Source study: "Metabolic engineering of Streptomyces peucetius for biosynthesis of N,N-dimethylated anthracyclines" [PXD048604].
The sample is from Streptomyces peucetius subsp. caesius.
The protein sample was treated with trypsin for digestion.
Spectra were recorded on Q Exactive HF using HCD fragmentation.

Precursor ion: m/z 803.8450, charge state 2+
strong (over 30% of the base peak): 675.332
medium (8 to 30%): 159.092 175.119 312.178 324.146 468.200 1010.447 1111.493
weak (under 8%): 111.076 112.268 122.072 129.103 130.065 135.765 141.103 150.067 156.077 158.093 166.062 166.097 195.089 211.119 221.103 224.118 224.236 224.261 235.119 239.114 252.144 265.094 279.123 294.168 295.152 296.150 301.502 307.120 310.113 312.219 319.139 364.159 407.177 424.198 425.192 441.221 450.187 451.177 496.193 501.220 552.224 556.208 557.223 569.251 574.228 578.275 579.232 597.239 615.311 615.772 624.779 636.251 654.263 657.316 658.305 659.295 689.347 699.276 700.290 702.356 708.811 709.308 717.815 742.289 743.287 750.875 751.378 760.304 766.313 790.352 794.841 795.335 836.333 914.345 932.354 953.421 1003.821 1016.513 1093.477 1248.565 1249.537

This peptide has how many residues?
Peptide length = 13 residues.

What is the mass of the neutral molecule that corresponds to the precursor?
Applying (m/z − 1.00728) × 2 yields 1605.675 Da.

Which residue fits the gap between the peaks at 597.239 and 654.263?
The two peaks differ by 57.024; this matches glycine (G), residue mass 57.021.

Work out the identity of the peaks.
158.093 -> y1-NH3; 159.092 -> immonium W; 175.119 -> y1; 211.119 -> int. HT-CO; 221.103 -> int. HT-H2O; 235.119 -> int. PH; 239.114 -> int. HT; 294.168 -> y2-H2O; 295.152 -> y2-NH3; 296.150 -> int. WH-CO; 312.178 -> y2; 324.146 -> int. WH; 364.159 -> int. PHE; 424.198 -> y3-NH3; 425.192 -> int. WHT; 441.221 -> y3; 468.200 -> a4; 496.193 -> b4; 501.220 -> int. PHEH; 569.251 -> a5; 578.275 -> y4; 579.232 -> b5-H2O; 597.239 -> b5; 615.772 -> y10-H2O++; 624.779 -> y10++; 636.251 -> b6-H2O; 654.263 -> b6; 657.316 -> y5-H2O; 658.305 -> y5-NH3; 675.332 -> y5; 708.811 -> y11-H2O++; 709.308 -> y11-NH3++; 717.815 -> y11++; 790.352 -> y6; 794.841 -> precursor-H2O++; 795.335 -> precursor-NH3++; 914.345 -> b8-H2O; 932.354 -> b8; 953.421 -> y7; 1010.447 -> y8; 1093.477 -> y9-H2O; 1111.493 -> y9

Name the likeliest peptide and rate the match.
1) GDWHTGYDPHEHR - 99%